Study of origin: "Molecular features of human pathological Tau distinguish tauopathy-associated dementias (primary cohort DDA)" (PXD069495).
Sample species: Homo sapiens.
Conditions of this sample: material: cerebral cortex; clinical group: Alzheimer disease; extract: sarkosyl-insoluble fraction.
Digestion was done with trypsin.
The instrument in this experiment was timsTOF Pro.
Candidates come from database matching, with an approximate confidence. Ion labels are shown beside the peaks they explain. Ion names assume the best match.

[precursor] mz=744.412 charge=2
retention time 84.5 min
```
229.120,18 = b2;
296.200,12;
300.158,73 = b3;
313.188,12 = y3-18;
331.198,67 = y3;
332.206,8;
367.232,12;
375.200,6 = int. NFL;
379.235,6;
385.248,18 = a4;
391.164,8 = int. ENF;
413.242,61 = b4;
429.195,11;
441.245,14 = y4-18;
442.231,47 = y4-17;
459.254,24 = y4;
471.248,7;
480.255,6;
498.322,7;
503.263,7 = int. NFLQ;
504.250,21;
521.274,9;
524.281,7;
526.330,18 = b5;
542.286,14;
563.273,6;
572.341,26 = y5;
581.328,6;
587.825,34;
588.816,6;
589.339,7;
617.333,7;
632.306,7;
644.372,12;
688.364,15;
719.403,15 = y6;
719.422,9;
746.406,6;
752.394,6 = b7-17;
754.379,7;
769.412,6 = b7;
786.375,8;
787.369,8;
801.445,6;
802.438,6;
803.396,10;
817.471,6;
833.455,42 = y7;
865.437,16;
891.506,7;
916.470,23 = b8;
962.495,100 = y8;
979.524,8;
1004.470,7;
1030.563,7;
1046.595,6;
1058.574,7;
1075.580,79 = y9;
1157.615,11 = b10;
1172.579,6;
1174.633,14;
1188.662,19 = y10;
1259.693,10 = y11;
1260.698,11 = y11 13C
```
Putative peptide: IDALIENFLQPSK
Estimated probability: 0.99
Next best: none
PTMs: none
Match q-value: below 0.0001
Protein match: Glucose 1,6-bisphosphate synthase (PGM2L1, Q6PCE3)
Location: 602-614
Precursor neutral mass: 1486.809 Da
Termini: one end was not made by the enzyme
Order not shown by the fragments: I1-D2, P11-K13